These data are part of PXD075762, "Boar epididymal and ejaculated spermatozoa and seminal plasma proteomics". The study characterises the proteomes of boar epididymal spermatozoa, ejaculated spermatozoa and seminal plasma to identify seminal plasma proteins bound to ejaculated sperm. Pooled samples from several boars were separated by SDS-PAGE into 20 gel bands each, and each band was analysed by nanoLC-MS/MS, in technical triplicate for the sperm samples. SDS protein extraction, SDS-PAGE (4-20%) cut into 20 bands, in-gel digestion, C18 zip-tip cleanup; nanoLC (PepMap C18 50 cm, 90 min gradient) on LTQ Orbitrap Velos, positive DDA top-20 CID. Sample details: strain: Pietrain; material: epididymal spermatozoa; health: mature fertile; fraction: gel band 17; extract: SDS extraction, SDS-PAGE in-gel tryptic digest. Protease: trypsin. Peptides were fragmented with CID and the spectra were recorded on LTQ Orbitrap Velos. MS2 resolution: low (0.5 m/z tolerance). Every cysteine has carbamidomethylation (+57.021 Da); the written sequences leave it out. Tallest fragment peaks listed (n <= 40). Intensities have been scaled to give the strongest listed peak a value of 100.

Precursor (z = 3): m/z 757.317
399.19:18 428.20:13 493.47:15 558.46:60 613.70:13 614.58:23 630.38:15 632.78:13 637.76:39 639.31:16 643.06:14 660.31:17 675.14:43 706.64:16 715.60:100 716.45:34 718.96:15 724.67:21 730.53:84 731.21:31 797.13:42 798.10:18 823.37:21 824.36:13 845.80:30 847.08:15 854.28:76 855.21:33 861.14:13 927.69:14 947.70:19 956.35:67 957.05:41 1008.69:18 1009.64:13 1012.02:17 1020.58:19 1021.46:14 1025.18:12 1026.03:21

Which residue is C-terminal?
It is lysine (K).

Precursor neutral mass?
Result 2268.929 Da; calc: (m/z − 1.00728) × 3.

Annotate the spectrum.
y5 at 630.38; y9^2 at 558.46; y11^2 at 715.60; y12^2 at 797.13; y13^2 at 854.28; y14^2 at 927.69; y15^2 at 956.35; y15^3 at 637.76; y16^2 at 1020.58; b4-H2O at 399.19; b6-H2O at 660.31; b7-H2O at 823.37; b7-H2O 13C at 824.36

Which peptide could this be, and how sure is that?
* ETEGM[+15.9949]NYWQGWKNHCEGK [high, 99%]